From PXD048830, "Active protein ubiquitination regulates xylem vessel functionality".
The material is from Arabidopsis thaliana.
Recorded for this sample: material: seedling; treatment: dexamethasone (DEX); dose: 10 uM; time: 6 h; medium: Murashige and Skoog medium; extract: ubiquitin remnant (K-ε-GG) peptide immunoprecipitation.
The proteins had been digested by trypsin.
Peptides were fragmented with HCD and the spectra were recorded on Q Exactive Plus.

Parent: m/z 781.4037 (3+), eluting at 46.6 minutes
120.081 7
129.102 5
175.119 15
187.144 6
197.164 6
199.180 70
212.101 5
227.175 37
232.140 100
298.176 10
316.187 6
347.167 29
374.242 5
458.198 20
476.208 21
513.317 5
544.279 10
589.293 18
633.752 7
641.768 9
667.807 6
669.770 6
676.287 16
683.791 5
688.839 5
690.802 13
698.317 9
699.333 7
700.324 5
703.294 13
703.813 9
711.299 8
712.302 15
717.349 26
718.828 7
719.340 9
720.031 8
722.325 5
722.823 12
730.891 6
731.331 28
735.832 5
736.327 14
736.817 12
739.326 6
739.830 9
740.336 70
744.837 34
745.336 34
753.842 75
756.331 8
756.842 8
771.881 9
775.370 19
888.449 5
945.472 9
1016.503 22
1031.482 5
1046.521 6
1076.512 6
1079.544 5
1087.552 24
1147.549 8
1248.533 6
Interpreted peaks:
175.119: y1
775.370: y8
888.449: y9
945.472: y10
1046.521: y11
1079.544: y21^2
720.031: y21^3
Putative peptide: LAPNSTAALQSK(+114.04)TGLGGAEASQR - good
Mods: a diglycine remnant of ubiquitin on K12; Chemical formula: C96H164N32O36; Theoretical neutral mass: 2341.1986 Da; Error: -4.0 ppm; Matched intensity: 7%; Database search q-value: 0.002; Observed mass: 2341.189 Da